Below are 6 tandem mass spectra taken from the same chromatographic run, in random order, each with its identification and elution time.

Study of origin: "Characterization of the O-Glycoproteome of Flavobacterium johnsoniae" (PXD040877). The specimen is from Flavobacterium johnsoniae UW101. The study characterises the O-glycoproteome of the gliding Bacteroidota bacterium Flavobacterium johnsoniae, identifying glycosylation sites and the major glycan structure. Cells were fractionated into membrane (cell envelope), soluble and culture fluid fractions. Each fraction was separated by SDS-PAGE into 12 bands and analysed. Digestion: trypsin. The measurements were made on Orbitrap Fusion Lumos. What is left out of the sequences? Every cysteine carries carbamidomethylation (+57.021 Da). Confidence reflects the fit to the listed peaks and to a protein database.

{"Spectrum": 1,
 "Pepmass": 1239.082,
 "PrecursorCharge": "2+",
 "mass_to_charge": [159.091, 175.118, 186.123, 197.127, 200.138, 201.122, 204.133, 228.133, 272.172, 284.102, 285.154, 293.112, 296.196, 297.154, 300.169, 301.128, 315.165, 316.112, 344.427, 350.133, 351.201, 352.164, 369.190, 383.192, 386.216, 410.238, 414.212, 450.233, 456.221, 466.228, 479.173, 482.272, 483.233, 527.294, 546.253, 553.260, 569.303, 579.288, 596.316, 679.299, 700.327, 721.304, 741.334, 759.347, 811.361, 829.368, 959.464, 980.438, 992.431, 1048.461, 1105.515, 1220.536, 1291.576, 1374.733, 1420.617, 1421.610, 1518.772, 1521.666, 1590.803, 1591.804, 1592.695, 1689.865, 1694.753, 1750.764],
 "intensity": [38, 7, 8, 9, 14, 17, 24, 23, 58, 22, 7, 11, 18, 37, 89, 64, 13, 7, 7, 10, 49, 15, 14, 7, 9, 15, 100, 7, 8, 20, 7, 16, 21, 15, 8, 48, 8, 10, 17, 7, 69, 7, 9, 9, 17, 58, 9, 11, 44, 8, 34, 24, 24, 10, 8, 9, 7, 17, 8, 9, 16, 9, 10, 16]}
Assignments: b3 at 414.21, b2 at 300.17, y6 at 700.33, internal-WN at 301.13, a2 at 272.17, y7 at 829.37, y3 at 351.20, y5 at 553.26, y8 at 992.43, immonium W at 159.09, internal-NLS-H2O at 297.15, y9 at 1105.52, y10 at 1220.54, y2 at 204.13, y11 at 1291.58, internal-NL at 228.13, y4 at 466.23, b5-H2O at 596.32, y13 at 1521.67, y7-H2O at 811.36, internal-LS at 201.12, y16 at 1750.76, y14 at 1592.70, b4 at 527.29, internal-NL-CO at 200.14, internal-NLS at 315.17, internal-YE at 293.11, internal-FSD at 350.13, y12 isotope at 1421.61, a3 at 386.22, y2-H2O at 186.12, y12 at 1420.62, internal-EFSD at 479.17, internal-EAD at 316.11
Ranking:
- IWNLSLGTATEADLYEFSDFGK - probable
Retention time: 47.8 min

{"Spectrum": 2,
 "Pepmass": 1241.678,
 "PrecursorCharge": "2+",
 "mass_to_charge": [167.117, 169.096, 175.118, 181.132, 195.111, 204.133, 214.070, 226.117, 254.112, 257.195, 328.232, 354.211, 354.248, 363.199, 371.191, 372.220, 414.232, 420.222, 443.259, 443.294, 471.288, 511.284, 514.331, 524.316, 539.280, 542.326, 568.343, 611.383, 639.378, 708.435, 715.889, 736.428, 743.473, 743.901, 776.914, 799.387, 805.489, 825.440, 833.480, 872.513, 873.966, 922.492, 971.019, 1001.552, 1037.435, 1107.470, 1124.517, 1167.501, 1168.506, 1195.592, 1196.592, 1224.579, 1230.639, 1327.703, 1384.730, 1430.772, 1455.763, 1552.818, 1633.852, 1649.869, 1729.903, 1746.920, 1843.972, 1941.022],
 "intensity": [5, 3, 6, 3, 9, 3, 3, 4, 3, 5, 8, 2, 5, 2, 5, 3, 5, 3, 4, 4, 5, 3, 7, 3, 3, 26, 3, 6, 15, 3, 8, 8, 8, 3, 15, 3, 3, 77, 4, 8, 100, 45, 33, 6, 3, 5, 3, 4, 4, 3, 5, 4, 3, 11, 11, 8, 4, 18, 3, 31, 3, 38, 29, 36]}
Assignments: y16++ at 873.97, y15++ at 825.44, y17++ at 922.49, y16 at 1746.92, y18 at 1941.02, y18++ at 971.02, y15 at 1649.87, y17 at 1843.97, b5 at 542.33, y14 at 1552.82, y14++ at 776.91, b6 at 639.38, y12 at 1384.73, y11 at 1327.70, internal-PP at 195.11, b7 at 736.43, y6 at 743.47, y7 at 872.51, a5 at 514.33, a6 at 611.38, y1 at 175.12, y8 at 1001.55, internal-PP-CO at 167.12, internal-KDVA at 414.23, b4 at 471.29, b2 at 257.20, b8 at 833.48, internal-PAG at 226.12, a4 at 443.29, y13 at 1455.76, internal-PPPAG at 420.22, a7 at 708.44, a8 at 805.49, y16-NH3 at 1729.90, b5-H2O at 524.32, internal-AP at 169.10, b3 at 372.22, b3-H2O at 354.21, internal-APPP at 363.20
Ranking:
- KKDVAPPPPPAGPTQEELLTQIR - confident
Retention time: 30.7 min

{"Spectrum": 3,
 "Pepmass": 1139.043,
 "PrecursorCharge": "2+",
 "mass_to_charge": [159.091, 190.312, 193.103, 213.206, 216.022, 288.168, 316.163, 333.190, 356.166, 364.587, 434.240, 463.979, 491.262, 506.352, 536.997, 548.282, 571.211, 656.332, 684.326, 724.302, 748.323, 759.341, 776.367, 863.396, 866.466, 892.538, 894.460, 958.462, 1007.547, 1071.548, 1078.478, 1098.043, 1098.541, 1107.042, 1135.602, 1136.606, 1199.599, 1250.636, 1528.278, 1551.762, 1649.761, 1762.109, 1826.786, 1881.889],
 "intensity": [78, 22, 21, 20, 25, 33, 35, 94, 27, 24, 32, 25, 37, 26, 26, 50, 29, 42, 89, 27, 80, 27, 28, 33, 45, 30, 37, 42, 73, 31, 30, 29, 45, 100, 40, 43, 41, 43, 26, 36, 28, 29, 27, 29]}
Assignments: prec-CH4SO++ at 1107.04, y2 at 333.19, b6-CH4SO at 684.33, b6 at 748.32, immonium W at 159.09, b9-CH4SO at 1007.55, y5 at 548.28, b10-CH4SO isotope at 1136.61, b8 at 958.46, b10 at 1199.60, b10-CH4SO at 1135.60, y4 at 491.26, b8-CH4SO at 894.46, b14-CH4SO at 1551.76, y2-NH3 at 316.16, y8 at 863.40, y3 at 434.24, b9 at 1071.55, y10 at 1078.48, y7 at 776.37, y7-NH3 at 759.34
Ranking:
- SM(ox)DRLEPLLQNTSNNGGTWK - confident
Retention time: 30.8 min

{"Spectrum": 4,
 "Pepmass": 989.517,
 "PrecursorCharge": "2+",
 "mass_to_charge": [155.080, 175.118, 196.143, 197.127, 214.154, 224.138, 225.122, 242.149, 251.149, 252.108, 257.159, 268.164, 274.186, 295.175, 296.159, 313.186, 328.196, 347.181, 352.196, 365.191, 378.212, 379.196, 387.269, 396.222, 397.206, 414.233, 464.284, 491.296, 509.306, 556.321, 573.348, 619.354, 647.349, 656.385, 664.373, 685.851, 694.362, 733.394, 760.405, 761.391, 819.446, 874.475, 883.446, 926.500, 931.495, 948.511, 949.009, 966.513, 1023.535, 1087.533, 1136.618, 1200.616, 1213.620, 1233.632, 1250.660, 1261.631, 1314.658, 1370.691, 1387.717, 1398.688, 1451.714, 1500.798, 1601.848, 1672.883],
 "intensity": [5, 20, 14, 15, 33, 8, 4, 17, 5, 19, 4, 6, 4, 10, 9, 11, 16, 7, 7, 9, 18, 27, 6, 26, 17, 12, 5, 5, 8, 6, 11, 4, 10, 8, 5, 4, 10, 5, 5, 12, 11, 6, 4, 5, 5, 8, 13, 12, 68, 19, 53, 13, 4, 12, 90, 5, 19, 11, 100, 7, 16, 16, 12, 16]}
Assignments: y11-CH4SO at 1387.72, y10-CH4SO at 1250.66, y8-CH4SO at 1023.54, y9-CH4SO at 1136.62, a2 at 214.15, b4-H2O at 396.22, y1 at 175.12, y8 at 1087.53, y10 at 1314.66, b2 at 242.15, b4-NH3 at 397.21, y11 at 1451.71, y12-CH4SO at 1500.80, y14-CH4SO at 1672.88, y9 at 1200.62, y7-CH4SO at 966.51, y13-CH4SO at 1601.85, b7-NH3 at 761.39, b4 at 414.23, b3 at 313.19, y6-CH4SO at 819.45, y4 at 573.35, b3-H2O at 295.18, b6-NH3 at 647.35, b3-NH3 at 296.16, internal-IHN at 365.19, b2-H2O at 224.14, b5-H2O at 509.31, y5-CH4SO at 656.39, internal-TIH at 352.20, y3 at 387.27, b8-NH3 at 874.48, y4-NH3 at 556.32, b9-NH3 at 931.50, b7-H2O at 760.41, b6 at 664.37, y2-NH3 at 257.16, b2-NH3 at 225.12, y2 at 274.19, y6 at 883.45
Ranking:
- QIATIHNLGFYM(ox)WLVR - confident
Retention time: 39.8 min

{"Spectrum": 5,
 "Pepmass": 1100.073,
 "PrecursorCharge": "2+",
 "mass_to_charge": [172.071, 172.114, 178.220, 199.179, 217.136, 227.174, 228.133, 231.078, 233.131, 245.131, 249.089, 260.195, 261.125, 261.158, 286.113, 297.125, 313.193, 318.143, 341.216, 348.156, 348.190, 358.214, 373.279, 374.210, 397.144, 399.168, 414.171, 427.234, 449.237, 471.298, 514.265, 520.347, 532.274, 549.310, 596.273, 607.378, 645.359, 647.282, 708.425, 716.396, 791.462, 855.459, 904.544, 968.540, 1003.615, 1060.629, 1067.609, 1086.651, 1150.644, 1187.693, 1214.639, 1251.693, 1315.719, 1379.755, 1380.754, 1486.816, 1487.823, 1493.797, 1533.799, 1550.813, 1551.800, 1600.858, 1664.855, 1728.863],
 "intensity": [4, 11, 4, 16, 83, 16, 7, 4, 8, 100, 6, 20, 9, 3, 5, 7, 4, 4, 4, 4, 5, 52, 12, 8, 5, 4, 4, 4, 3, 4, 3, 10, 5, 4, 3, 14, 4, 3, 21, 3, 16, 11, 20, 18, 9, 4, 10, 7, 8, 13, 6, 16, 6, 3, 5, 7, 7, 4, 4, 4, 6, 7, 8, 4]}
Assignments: b2 at 245.13, a2 at 217.14, b3 at 358.21, y6 at 708.43, y2 at 260.20, y8-CH4SO at 904.54, y8 at 968.54, y11-CH4SO at 1251.69, internal-IL at 227.17, internal-IL-CO at 199.18, y7-CH4SO at 791.46, y5 at 607.38, y3 at 373.28, y7 at 855.46, y9 at 1067.61, y4 at 520.35, y9-CH4SO at 1003.62, internal-LM(ox) at 261.13, internal-LM(ox)-CO at 233.13, y15-CH4SO at 1664.86, y10-CH4SO at 1150.64, internal-LN at 228.13, internal-TM(ox) at 249.09, y10 at 1214.64, y12-CH4SO isotope at 1380.75, internal-SFL at 348.19, internal-NGN at 286.11, y14-CH4SO at 1550.81, internal-TM(ox)-H2O at 231.08, internal-NG at 172.07, y15 at 1728.86, internal-LLN at 341.22, internal-NGNQ at 414.17, b4 at 471.30, internal-TM(ox)V at 348.16, y13-CH4SO at 1493.80, y12-CH4SO at 1379.76, internal-FL at 261.16, internal-TSFL at 449.24
Ranking:
- MILLNGNQTM(ox)VLM(ox)TSFLLK - confident
Retention time: 43.9 min

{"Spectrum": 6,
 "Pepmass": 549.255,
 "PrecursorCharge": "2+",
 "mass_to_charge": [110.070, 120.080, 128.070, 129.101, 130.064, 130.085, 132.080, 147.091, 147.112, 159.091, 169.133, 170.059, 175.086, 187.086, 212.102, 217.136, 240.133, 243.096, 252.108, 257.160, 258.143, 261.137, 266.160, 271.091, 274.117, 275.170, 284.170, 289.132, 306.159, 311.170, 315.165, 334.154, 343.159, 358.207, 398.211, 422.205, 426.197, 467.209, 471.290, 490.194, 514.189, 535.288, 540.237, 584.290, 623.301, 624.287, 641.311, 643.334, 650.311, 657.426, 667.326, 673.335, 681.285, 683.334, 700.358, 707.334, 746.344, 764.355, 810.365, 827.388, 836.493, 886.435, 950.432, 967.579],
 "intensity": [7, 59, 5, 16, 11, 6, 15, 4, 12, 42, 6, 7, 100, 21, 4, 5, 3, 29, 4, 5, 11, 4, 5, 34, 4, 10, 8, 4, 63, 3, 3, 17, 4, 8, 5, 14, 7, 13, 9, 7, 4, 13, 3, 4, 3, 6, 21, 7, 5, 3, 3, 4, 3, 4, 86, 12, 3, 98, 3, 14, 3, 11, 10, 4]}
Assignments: y7 at 764.36, y7-CH4SO at 700.36, a2 at 306.16, immonium F at 120.08, immonium W at 159.09, b2 at 334.15, y1-H2O at 129.10, y3 at 422.21, y4 at 535.29, y8-NH3++ at 467.21, y1 at 147.11, y6 at 707.33, y8-CH4SO at 886.44, y2-NH3 at 258.14, y2 at 275.17, y8 at 950.43, y4-CH4SO at 471.29, y3-CH4SO at 358.21, y6-CH4SO at 643.33, y1-NH3 at 130.09, y2-H2O at 257.16, y5 at 650.31, internal-GGDL at 343.16, y7-H2O at 746.34
Ranking:
- FWGGDLM(ox)QK - confident
Retention time: 29.5 min